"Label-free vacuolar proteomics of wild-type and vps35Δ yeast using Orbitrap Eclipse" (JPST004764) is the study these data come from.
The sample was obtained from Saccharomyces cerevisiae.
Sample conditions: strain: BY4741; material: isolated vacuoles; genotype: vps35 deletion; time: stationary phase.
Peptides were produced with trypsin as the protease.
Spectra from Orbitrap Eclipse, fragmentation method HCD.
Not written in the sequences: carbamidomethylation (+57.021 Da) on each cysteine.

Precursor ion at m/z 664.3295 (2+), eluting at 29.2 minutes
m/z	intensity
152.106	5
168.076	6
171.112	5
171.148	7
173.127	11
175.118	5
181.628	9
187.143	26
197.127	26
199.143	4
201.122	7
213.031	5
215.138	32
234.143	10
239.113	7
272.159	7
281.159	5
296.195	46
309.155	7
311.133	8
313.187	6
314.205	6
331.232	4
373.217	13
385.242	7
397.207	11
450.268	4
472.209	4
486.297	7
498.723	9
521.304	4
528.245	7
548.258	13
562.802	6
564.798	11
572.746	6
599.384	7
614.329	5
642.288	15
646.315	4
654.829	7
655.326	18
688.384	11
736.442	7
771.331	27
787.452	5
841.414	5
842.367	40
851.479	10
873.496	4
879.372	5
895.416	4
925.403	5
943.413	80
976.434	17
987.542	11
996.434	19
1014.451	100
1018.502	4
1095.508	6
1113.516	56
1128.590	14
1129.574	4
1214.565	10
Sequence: LTVATAENMYSK
Match probability: 99%
Modifications: none; Elemental formula: C57H94N14O20S; Error: -3.4 ppm; Matched intensity: 71%; Bonds covered: 10 of 11; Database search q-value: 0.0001; Source protein: V-type proton ATPase subunit c'' (VMA16, P23968)
Fragment matches: 234.143: y2, 397.207: y3, 528.245: y4, 642.288: y5, 771.331: y6, 842.367: y7, 943.413: y8, 472.209: y8^2, 1014.451: y9, 1113.516: y10, 1214.565: y11, 215.138: b2, 314.205: b3, 385.242: b4, 925.403: y8-H2O, 996.434: y9-H2O, 498.723: y9-H2O^2, 1095.508: y10-H2O, 548.258: y10-H2O^2, 197.127: b2-H2O, 296.195: b3-H2O, 187.143: a2, 655.326: precursor-H2O^2, 171.112: VA internal, 173.127: TV-CO internal, 201.122: TV internal, 272.159: TVA internal